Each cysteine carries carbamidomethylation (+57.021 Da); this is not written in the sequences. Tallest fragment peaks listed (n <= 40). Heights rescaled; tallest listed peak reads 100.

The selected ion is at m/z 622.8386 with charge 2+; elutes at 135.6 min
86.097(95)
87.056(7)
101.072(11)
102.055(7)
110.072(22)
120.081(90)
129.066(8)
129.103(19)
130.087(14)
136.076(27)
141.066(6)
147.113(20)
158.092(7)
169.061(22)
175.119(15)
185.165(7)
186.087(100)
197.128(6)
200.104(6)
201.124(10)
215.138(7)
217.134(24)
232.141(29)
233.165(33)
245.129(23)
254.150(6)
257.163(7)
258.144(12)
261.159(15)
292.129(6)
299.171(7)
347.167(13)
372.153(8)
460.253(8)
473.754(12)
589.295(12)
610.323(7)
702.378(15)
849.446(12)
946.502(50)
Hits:
- GQIPFIELN[+0.9840]GR | 0.99
Modified residues: deamidation on N9
Explained intensity: 75%
Bond coverage: 9 of 10
From protein: GST N-terminal domain-containing protein (faxc-1, Q9NA74)
Protein's organism: Caenorhabditis elegans
Residues the ladder does not order: G1-Q2
What each peak is: 86.097: Imm-L/I, 101.072: Imm-Q, 102.055: Imm-E, 120.081: Imm-F, 158.092: a(2), 169.061: b(2)-NH3, 175.119: y(1), 186.087: b(2), 217.134: internal-PF-CO, 232.141: y(2), 233.165: internal-FI-CO, 245.129: internal-PF, 261.159: internal-FI, 299.171: b(3), 347.167: y(3), 460.253: y(4), 473.754: y(8)++, 589.295: y(5), 702.378: y(6), 849.446: y(7), 946.502: y(8)

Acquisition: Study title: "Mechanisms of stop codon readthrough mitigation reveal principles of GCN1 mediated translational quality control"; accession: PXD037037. The study's record names Caenorhabditis elegans and Homo sapiens. The peptides result from digestion with trypsin. Fragmentation: HCD; instrument: Q Exactive HF.